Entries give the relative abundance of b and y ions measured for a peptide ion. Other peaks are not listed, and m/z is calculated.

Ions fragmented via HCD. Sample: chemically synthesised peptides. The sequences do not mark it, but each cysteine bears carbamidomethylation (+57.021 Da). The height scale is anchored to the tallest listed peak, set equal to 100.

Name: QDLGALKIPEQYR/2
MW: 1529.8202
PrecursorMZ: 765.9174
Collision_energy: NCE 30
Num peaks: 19
175.119 14 y1
244.093 16 b2
357.177 16 b3
414.198 2 b4
466.241 10 y3
485.235 12 b5
587.833 6 y10++
595.283 2 y4
598.320 10 b6
644.375 35 y11++
692.336 100 y5
701.888 2 y12++
726.414 6 b7
805.420 45 y6
839.499 14 b8
933.515 37 y7
1046.599 20 y8
1117.636 8 y9
1174.658 18 y10

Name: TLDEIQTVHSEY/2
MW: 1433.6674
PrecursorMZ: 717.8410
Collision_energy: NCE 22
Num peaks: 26
182.081 12 y1
215.139 50 b2
311.124 1 y2
330.166 24 b3
398.156 5 y3
459.209 39 b4
488.740 2 y8++
535.215 34 y4
562.783 2 b10++
572.293 23 b5
610.775 7 y10++
627.304 38 b11++
634.283 14 y5
667.317 3 y11++
700.351 19 b6
735.331 48 y6
801.399 6 b7
863.389 64 y7
900.467 5 b8
976.473 31 y8
1037.526 5 b9
1105.516 21 y9
1124.558 3 b10
1220.543 100 y10
1253.601 12 b11
1333.627 1 y11

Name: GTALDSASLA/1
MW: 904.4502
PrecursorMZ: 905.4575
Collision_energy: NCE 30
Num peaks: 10
159.076 35 b2
203.139 10 y2
230.114 67 b3
290.171 25 y3
343.198 73 b4
458.225 100 b5
545.257 81 b6
616.294 79 b7
703.326 60 b8
816.410 21 b9

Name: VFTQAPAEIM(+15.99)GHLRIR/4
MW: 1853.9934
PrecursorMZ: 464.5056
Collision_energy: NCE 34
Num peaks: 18
175.119 46 y1
247.144 38 b2
288.203 3 y2
347.727 5 y5++
348.192 10 b3
376.238 23 y6++
404.561 3 y10+++
436.912 36 y11+++
449.756 30 y7++
476.250 10 b4
506.298 52 y8++
547.287 26 b5
570.819 48 y9++
606.338 72 y10++
654.864 100 y11++
690.382 39 y12++
715.377 3 b7
754.412 7 y13++

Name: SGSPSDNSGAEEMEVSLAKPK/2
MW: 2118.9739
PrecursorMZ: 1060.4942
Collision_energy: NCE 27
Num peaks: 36
147.113 2 y1
232.093 2 b3
244.166 41 y2
372.261 13 y3
443.298 12 y4
531.205 6 b6
556.382 5 y5
643.414 16 y6
645.247 4 b7
732.279 5 b8
742.482 12 y7
789.301 2 b9
795.396 7 y15++
852.909 3 y16++
860.338 3 b10
871.525 8 y8
896.425 2 y17++
944.951 100 y18++
988.467 19 y19++
989.381 2 b11
1002.565 10 y9
1016.978 2 y20++
1118.423 3 b12
1131.608 12 y10
1260.650 13 y11
1331.688 6 y12
1378.506 3 b14
1388.709 19 y13
1475.741 12 y14
1477.575 4 b15
1589.784 10 y15
1677.691 2 b17
1704.811 3 y16
1748.728 3 b18
1791.843 3 y17
1876.823 3 b19

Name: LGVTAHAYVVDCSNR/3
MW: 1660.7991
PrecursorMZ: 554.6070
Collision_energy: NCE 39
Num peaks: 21
171.113 16 b2
175.119 44 y1
270.181 3 b3
289.162 8 y2
325.685 2 b7++
376.194 27 y3
536.225 100 y4
579.325 9 b6
610.777 11 y10++
650.362 19 b7
651.252 68 y5
696.820 3 y12++
750.320 52 y6
774.865 4 y14++
813.425 19 b8
849.388 30 y7
912.494 7 b9
1012.452 55 y8
1083.489 53 y9
1220.548 13 y10
1291.585 4 y11

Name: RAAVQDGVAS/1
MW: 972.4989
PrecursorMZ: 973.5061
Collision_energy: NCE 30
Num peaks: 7
228.146 2 b2
398.251 2 b4
526.310 5 b5
641.337 100 b6
698.358 2 b7
797.426 3 b8
868.464 11 b9

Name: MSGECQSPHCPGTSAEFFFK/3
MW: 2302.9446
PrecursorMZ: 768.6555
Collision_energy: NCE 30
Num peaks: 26
147.113 31 y1
219.080 34 b2
276.101 11 b3
294.181 41 y2
405.144 9 b4
441.250 20 y3
565.779 5 y10++
588.318 25 y4
645.795 12 y11++
714.324 27 y12++
717.361 14 y5
762.851 35 y13++
788.398 14 y6
806.367 13 y14++
870.396 12 y15++
875.430 16 y7
950.411 40 y16++
976.477 11 y8
1014.933 6 y17++
1033.499 14 y9
1043.443 51 y18++
1086.959 63 y19++
1130.552 100 y10
1290.582 22 y11
1427.641 3 y12
1524.694 16 y13

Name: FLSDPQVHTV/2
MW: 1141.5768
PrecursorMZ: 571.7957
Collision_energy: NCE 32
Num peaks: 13
110.071 6 imm(H)
219.134 3 y2
261.160 44 b2
340.690 11 y6++
348.192 5 b3
356.193 61 y3
455.261 29 y4
463.219 5 b4
583.320 3 y5
680.373 100 y6
795.400 11 y7
882.432 73 y8
995.516 8 y9

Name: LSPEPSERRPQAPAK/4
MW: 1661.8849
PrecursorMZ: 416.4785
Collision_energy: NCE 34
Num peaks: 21
147.113 19 y1
201.123 19 b2
218.150 2 y2
315.203 7 y3
383.872 2 b10+++
386.240 2 y4
412.898 22 y11+++
450.237 3 b12+++
455.913 7 y12+++
462.280 9 y8++
482.588 4 b13+++
488.264 36 y13+++
517.274 7 y14+++
526.778 1 b9++
570.318 3 y10++
575.304 6 b10++
618.844 100 y11++
674.852 8 b12++
683.365 21 y12++
723.378 2 b13++
731.892 3 y13++

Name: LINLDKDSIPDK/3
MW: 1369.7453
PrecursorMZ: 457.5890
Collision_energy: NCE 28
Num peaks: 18
147.113 11 y1
180.100 2 y3++
227.175 18 b2
262.140 9 y2
341.218 4 b3
359.193 66 y3
401.719 3 y7++
459.232 6 y8++
472.277 2 y4
515.774 13 y9++
559.309 7 y5
572.796 100 y10++
629.338 32 y11++
674.336 8 y6
802.430 4 y7
899.483 6 b8
917.457 11 y8
1030.542 2 y9